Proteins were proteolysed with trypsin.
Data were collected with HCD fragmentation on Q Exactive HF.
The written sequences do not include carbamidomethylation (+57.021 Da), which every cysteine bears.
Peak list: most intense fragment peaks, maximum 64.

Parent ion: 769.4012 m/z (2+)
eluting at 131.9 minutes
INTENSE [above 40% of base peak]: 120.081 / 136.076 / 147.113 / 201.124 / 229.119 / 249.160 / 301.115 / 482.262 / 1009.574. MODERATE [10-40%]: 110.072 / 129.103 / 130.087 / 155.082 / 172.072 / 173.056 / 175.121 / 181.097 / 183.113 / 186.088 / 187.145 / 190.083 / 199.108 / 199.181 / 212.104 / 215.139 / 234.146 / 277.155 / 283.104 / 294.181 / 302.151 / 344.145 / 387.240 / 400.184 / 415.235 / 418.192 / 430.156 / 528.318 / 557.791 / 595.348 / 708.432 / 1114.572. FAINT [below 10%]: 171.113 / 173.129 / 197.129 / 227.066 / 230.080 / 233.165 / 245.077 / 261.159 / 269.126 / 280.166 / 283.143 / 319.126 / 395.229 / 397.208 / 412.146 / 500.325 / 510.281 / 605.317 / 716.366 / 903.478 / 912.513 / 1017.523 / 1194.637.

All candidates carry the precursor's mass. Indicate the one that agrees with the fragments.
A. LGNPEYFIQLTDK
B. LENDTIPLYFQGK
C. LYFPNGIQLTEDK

Selected: C, LYFPNGIQLTEDK.

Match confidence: probable
Ions assigned: 120.081 immonium F | 129.103 y1-H2O | 130.087 y1-NH3 | 136.076 immonium Y | 147.113 y1 | 249.160 a2 | 269.126 PNG internal | 277.155 b2 | 557.791 y10^2 | 605.317 y5 | 903.478 y8 | 1017.523 y9 | 1114.572 y10
Probable co-eluting peptide: VEDGQPGFIISTFK (2+, m/z 769.40): 229.119 b2 | 294.181 y2 | 344.145 b3 | 395.229 y3 | 482.262 y4 | 595.348 y5 | 708.432 y6 | 1009.574 y9